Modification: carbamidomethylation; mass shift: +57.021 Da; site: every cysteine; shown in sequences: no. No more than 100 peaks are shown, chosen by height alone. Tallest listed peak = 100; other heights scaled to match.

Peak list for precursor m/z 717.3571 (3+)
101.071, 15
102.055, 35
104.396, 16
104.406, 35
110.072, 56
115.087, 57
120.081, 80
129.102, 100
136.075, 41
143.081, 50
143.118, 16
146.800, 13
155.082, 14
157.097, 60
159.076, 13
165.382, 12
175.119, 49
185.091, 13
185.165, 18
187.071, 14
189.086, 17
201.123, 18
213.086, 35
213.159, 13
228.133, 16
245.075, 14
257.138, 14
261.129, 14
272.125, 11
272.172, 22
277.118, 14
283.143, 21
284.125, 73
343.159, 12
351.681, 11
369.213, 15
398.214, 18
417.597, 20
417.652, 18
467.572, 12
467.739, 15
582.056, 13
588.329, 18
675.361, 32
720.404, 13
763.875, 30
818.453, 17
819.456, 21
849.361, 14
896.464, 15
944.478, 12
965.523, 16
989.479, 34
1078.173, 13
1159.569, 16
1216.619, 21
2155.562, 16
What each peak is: 175.119 (y1 +R), 588.329 (y5), 675.361 (y6 +S), 989.479 (y9 +DAQ), 1216.619 (y12 +GGL), 763.875 (y14^2 +FY), 157.097 (b2 +GV), 228.133 (b3 +A), 129.102 (a2), 284.125 (internal APD), 343.159 (internal GGLD), 101.071 (immonium Q), 120.081 (immonium F), 136.075 (immonium Y)
Best match: GVAPDAIFYGGLDAQSGPMKR [very likely, 90%]
Modifications: none
Elemental formula: C95H148N26O29S
Calculated mass: 2149.0626 Da
Precursor mass error: -6.1 ppm
Explained intensity: 41%
Bonds covered: 8 of 20
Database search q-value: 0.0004
Source protein: Receptor family ligand-binding protein (L490_1822, A0ABR4RCL6)
Protein positions: 250-270
Organism: Bordetella bronchiseptica
Measured neutral mass: 2149.049 Da

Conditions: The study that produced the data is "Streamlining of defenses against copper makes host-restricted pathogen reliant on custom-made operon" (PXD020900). Species of origin: Bordetella bronchiseptica. The sample: material: cells; medium: Stainer-Scholte medium. The digestion used trypsin. The measurements were made on Q Exactive.